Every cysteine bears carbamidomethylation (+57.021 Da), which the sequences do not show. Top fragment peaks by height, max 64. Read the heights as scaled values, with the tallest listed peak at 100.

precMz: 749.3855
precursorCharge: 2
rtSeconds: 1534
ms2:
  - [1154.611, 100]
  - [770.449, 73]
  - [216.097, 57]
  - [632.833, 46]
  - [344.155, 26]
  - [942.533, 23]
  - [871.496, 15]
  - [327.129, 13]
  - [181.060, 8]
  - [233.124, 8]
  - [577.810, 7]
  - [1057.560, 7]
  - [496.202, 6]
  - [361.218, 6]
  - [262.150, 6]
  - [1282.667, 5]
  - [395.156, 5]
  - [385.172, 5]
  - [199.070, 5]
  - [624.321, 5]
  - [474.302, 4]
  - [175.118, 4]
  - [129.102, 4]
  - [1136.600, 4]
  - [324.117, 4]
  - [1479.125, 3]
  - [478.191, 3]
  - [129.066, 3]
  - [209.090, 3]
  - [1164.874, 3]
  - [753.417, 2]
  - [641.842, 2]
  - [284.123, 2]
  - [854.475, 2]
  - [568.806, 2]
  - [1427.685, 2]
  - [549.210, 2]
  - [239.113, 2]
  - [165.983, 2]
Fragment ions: 175.118 -> y1, 199.070 -> b2-NH3, 216.097 -> b2, 262.150 -> y2, 284.123 -> int(PDA), 327.129 -> b3-NH3, 344.155 -> b3, 361.218 -> y3, 385.172 -> int(PDAT), 474.302 -> y4, 568.806 -> y11-H2O(2+), 577.810 -> y11(2+), 632.833 -> y12-H2O(2+), 641.842 -> y12(2+), 753.417 -> y7-NH3, 770.449 -> y7, 854.475 -> y8-NH3, 871.496 -> y8, 942.533 -> y9, 1057.560 -> y10, 1136.600 -> y11-H2O, 1154.611 -> y11, 1282.667 -> y12
Hits:
- SQQPDATPAQIVSR, 99%
Modifications: none; Formula: C62H104N20O23; Calculated monoisotopic mass: 1496.7583 Da; Precursor error: -1.2 ppm; Explained intensity: 87%; Cleavages seen: 10 of 13; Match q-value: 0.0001; Neutral mass: 1496.756 Da

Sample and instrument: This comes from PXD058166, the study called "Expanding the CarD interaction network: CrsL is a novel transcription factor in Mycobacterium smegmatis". Taxonomy: Mycolicibacterium smegmatis. Digestion enzyme: trypsin. Instrument: Orbitrap Fusion Lumos, HCD.